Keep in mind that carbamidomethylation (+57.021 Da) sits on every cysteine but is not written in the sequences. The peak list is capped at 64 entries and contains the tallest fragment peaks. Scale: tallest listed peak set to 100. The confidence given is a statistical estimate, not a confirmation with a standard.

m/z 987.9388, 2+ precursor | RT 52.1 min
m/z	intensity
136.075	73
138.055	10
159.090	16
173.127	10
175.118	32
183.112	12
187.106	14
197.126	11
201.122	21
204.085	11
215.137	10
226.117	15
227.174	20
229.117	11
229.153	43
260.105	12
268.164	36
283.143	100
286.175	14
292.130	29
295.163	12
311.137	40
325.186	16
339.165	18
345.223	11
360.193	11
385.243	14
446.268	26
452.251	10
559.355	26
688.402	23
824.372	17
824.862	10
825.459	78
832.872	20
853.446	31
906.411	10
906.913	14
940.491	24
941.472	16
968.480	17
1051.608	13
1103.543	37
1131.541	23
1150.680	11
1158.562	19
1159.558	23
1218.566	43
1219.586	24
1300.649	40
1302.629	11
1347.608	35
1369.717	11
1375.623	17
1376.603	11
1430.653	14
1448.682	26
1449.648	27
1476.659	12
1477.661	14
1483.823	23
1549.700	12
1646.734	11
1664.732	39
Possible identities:
1) YFS[Formyl]TTEDYDHEITGLR (0.75)
2) YFSTT[Formyl]EDYDHEITGLR (0.10)
3) YFST[Formyl]TEDYDHEITGLR (0.05)
Positional isomers that this scan does not fully resolve.
Neutral mass: 1973.863 Da
Peak identities under the best match: 136.075 (imm. Y) | 175.118 (y1+) | 197.126 (internal IT-H2O) | 215.137 (internal IT) | 283.143 (a2+) | 311.137 (b2+) | 345.223 (y3+) | 385.243 (internal ITGL) | 446.268 (y4+) | 559.355 (y5+) | 688.402 (y6+) | 824.372 (y14-NH3++) | 825.459 (y7+) | 832.872 (y14++) | 906.411 (y15++) | 906.913 (y15++ isotope) | 940.491 (y8+) | 1103.543 (y9+) | 1218.566 (y10+) | 1347.608 (y11+) | 1430.653 (y12-H2O+) | 1448.682 (y12+) | 1549.700 (y13+) | 1646.734 (y14-H2O+) | 1664.732 (y14+)

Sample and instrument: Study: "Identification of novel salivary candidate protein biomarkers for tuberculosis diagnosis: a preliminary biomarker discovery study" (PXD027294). The sample under study is from Homo sapiens. Conditions of this sample: material: saliva. The digest was prepared with trypsin. The instrument was Q Exactive, and the fragmentation method was HCD.